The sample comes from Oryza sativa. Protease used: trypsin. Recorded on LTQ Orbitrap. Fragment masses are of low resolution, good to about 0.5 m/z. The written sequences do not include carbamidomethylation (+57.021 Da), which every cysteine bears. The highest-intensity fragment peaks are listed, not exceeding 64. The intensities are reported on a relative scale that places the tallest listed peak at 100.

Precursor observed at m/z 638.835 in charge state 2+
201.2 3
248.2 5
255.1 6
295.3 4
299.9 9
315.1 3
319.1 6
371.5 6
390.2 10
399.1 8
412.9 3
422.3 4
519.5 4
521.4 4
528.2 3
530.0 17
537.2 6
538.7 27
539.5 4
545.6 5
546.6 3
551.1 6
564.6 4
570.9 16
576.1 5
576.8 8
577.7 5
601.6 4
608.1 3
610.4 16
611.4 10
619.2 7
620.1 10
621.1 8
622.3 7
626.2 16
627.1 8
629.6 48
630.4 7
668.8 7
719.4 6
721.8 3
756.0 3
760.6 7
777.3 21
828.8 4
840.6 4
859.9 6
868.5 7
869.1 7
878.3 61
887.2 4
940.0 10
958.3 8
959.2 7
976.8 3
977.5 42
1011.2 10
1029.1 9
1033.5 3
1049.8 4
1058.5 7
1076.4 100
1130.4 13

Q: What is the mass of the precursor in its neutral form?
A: Computed: 1275.655 Da. Method: (m/z − 1.00728) × 2.

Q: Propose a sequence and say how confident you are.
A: {"TVVVTEEEAATK": "very high, 99%"}

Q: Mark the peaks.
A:
1076.4: y10
878.3: y8
629.6: precursor-H2O++
977.5: y9
538.7: y10++
777.3: y7
1130.4: b11
390.2: y4
1011.2: b10-H2O
299.9: b3
399.1: b4
958.3: b9
1058.5: y10-H2O
319.1: y3
248.2: y2
887.2: b8
201.2: b2